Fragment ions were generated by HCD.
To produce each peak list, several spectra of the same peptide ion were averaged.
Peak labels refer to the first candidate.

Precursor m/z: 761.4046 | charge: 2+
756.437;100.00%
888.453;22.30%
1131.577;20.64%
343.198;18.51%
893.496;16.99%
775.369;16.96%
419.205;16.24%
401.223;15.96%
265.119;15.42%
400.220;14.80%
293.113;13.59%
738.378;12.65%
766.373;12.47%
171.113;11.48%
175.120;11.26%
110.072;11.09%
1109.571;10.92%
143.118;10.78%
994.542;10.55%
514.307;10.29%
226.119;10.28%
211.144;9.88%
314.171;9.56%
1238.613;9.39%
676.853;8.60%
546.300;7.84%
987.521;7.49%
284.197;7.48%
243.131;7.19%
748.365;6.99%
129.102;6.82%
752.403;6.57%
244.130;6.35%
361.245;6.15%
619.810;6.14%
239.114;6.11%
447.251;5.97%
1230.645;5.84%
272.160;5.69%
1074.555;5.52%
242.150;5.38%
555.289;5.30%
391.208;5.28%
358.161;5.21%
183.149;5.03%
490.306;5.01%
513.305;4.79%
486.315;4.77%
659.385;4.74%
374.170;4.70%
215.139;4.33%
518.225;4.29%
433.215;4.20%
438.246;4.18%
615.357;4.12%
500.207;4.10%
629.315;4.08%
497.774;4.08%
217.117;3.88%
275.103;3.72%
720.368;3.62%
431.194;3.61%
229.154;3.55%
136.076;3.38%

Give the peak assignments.
175.120 y1 +R, 546.300 y6, 659.385 y7 +L, 756.437 y8 +P, 893.496 y9 +H, 447.251 y9^2, 994.542 y10 +T, 497.774 y10^2, 1109.571 y11 +D, 555.289 y11^2, 1238.613 y12 +E, 619.810 y12^2, 171.113 b2 +GI, 284.197 b3 +L, 629.315 b6 +EDT, 766.373 b7 +H, 438.246 y9-H2O^2, 748.365 b7-H2O, 143.118 a2, 738.378 a7, 752.403 parent-H2O^2, 183.149 int(PL-CO), 211.144 int(PL), 215.139 int(LE-CO), 239.114 int(TH), 243.131 int(LE), 272.160 int(LSA), 343.198 int(LSAA), 358.161 int(LED), 110.072 H immonium

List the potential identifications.
GILEDTHPLSAAAAR - firm

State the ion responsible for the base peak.
The ion y8 accounts for m/z 756.437: the last 8 residues (PLSAAAAR), charge 1+.